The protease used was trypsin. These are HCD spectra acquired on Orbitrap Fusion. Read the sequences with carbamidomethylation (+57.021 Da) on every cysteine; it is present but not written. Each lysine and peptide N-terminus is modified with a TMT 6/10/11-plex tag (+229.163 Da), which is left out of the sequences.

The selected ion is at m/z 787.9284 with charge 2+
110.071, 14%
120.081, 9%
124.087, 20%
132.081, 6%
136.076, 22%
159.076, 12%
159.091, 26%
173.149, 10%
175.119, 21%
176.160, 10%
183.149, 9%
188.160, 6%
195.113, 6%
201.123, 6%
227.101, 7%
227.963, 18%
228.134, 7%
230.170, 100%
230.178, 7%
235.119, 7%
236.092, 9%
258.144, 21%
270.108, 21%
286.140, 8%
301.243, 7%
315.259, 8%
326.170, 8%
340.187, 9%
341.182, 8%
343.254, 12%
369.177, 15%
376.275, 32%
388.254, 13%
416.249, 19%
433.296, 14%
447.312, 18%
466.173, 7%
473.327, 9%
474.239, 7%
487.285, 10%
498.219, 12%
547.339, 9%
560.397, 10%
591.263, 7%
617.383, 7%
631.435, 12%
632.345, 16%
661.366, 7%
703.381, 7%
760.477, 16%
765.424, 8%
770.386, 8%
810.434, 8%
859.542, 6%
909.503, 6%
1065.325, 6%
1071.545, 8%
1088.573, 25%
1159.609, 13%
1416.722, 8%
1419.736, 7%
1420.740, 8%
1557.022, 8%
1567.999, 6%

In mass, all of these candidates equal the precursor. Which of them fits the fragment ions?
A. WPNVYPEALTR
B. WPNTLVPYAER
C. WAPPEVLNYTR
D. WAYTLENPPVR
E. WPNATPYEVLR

C

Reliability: 99%
Marked peaks:
* 175.119 = y1
* 765.424 = y6
* 1088.573 = y9
* 1159.609 = y10
* 416.249 = b1
* 487.285 = b2
* 810.434 = b5
* 909.503 = b6
* 1071.545 = y9-NH3
* 388.254 = a1
* 326.170 = internal PEV
* 136.076 = Imm-Y
* 159.091 = Imm-W
* 230.170 = tag ion